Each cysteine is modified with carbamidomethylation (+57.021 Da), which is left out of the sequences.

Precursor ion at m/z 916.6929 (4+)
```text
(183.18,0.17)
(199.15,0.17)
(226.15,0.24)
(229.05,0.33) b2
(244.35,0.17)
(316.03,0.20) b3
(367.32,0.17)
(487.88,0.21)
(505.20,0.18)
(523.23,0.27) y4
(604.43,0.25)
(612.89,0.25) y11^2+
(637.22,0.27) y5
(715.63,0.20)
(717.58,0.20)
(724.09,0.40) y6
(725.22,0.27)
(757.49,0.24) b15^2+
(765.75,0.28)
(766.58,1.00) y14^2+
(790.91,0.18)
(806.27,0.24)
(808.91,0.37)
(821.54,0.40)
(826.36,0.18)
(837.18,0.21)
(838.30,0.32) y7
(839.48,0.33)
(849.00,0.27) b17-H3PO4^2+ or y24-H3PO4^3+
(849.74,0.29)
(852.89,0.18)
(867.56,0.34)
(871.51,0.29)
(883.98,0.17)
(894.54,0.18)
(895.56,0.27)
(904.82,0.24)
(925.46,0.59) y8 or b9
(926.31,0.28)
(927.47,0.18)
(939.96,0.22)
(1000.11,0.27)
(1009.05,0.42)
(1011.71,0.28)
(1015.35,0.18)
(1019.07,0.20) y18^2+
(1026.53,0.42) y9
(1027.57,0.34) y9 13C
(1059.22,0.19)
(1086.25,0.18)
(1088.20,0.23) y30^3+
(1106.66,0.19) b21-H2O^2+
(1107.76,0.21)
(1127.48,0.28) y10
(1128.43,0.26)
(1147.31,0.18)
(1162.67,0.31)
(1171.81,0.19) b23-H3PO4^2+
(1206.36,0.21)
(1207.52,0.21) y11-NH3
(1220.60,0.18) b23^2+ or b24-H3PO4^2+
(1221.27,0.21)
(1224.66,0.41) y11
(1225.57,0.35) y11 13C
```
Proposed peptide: LDSSSPNSHPHPSGLNS[+79.9663]PKLPPLPTTSNSNFNSR, 0.60; alternatively LDSSS[+79.9663]PNSHPHPSGLNSPKLPPLPTTSNSNFNSR, 0.20; alternatively LDSSSPNSHPHPS[+79.9663]GLNSPKLPPLPTTSNSNFNSR, 0.05; alternatively LDSSSPNS[+79.9663]HPHPSGLNSPKLPPLPTTSNSNFNSR, 0.05
The fragments leave the site open.
From protein: Ingression protein 1 (INN1, P53901)
Taxon: Saccharomyces cerevisiae
Neutral mass: 3662.742 Da

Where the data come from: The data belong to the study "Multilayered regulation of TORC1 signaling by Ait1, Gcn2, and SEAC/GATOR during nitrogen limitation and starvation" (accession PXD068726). Sampled organism(s): Saccharomyces cerevisiae. Protease: trypsin. The instrument in this experiment was Orbitrap Fusion Lumos. Fragments were measured at unit resolution, so match them within 0.5 m/z.